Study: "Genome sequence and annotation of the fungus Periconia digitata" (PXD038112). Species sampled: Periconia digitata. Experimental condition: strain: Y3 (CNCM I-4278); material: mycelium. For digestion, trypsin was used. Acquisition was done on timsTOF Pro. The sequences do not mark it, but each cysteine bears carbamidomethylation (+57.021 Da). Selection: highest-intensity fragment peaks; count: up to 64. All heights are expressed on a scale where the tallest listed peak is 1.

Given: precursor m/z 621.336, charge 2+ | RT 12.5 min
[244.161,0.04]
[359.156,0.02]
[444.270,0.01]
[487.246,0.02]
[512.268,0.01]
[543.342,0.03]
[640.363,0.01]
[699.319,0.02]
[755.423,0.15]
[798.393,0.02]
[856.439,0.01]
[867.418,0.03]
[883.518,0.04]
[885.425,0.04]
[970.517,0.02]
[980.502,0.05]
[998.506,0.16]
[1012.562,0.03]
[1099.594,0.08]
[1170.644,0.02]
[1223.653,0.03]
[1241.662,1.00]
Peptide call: AASEKPDVSIPK (99%)
PTMs: none | Molecular formula: C54H92N14O19 | Monoisotopic mass: 1240.6663 Da | Bonds covered: 9 of 11 | Protein match: Letm1 RBD domain-containing protein (PDIGIT_LOCUS2231, A0A9W4U4E5) | Measured neutral mass: 1240.657 Da | Order not fixed by the main ion series: P6-D7, P11-K12
Explained peaks: 244.161 (y2), 359.156 (b4), 444.270 (y4), 487.246 (b5), 512.268 (PDVSI internal), 543.342 (y5), 640.363 (y6-18), 699.319 (b7), 755.423 (y7), 798.393 (b8), 867.418 (b9-18), 883.518 (y8), 885.425 (b9), 970.517 (a10), 980.502 (b10-18), 998.506 (b10), 1012.562 (y9), 1099.594 (y10), 1170.644 (y11), 1241.662 (precursor)